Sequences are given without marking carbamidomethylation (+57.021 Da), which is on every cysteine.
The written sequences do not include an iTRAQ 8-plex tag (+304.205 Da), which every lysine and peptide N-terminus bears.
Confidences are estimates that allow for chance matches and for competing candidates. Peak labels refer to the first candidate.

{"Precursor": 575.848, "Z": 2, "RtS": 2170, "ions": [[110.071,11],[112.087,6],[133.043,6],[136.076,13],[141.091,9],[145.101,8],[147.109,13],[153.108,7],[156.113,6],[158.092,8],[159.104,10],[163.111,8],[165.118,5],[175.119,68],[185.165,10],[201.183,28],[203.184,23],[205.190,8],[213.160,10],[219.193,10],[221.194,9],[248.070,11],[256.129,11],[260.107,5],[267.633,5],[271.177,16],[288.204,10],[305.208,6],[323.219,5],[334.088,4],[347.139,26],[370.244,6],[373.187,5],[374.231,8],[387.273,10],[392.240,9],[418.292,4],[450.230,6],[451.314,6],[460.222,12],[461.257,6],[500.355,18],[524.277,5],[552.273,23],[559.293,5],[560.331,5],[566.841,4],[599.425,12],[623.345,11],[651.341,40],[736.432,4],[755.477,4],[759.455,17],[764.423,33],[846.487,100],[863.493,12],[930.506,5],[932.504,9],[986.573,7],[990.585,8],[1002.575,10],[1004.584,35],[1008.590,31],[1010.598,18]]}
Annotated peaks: 112.087 (imm(R-NH3)), 133.043 (imm(C(cam))), 158.092 (y1-NH3), 175.119 (y1), 271.177 (y2-NH3), 288.204 (y2), 370.244 (y3-NH3), 373.187 (internal CVI), 387.273 (y3), 392.240 (b1), 500.355 (y4), 524.277 (a2), 552.273 (b2), 566.841 (prec-H2O 2+), 599.425 (y5), 623.345 (a3), 651.341 (b3), 736.432 (a4), 759.455 (y6), 764.423 (b4), 863.493 (b5)
Likeliest peptide: SCVIVIR
Probability correct: 50%
Alternatives: SCVIVLR - 50%
The I/L forms fit the peaks equally well.
Observed mass: 1149.681 Da

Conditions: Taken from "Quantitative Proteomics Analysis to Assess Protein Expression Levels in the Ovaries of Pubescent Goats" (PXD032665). Source organism: Capra hircus. Sample details: strain: Anhui white goat; material: ovary; itraq mix: prepubertal and pubertal ovaries. enzyme=trypsin. Acquisition was done on Q Exactive HF.